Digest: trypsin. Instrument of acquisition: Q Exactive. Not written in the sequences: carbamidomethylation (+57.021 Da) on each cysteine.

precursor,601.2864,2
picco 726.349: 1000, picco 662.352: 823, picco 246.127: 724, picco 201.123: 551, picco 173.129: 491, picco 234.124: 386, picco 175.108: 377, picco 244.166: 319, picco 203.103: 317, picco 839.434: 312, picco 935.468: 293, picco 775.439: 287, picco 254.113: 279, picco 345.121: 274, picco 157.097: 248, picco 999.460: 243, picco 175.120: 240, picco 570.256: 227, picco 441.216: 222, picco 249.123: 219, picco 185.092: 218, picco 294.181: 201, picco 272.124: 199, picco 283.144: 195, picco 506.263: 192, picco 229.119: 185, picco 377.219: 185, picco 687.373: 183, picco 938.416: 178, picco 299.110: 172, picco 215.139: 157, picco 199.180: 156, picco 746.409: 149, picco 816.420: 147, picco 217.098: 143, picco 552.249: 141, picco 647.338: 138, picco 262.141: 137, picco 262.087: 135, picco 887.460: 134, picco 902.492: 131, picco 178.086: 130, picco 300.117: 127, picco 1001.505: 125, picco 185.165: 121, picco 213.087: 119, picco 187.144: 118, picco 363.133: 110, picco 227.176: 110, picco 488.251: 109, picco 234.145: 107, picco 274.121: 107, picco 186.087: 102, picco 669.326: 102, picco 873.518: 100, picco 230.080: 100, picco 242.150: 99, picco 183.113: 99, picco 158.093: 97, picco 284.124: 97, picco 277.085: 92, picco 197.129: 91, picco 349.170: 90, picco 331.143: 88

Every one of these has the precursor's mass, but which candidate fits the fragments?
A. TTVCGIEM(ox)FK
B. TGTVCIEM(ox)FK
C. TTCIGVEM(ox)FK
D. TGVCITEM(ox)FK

C (TTCIGVEM(ox)FK). Matched fragment ions of the b and y series: 5 for A, 3 for B, 9 for C and 3 for D.

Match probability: 99%
Peak labels:
m/z 294.181: y2
m/z 441.216: y3
m/z 570.256: y4
m/z 669.326: y5
m/z 726.349: y6
m/z 839.434: y7
m/z 999.460: y8
m/z 203.103: b2
m/z 363.133: b3
m/z 377.219: y3-64
m/z 506.263: y4-64
m/z 552.249: y4-18
m/z 662.352: y6-64
m/z 775.439: y7-64
m/z 935.468: y8-64
m/z 185.092: b2-18
m/z 345.121: b3-18
m/z 175.108: a2
m/z 331.143: int(CIG)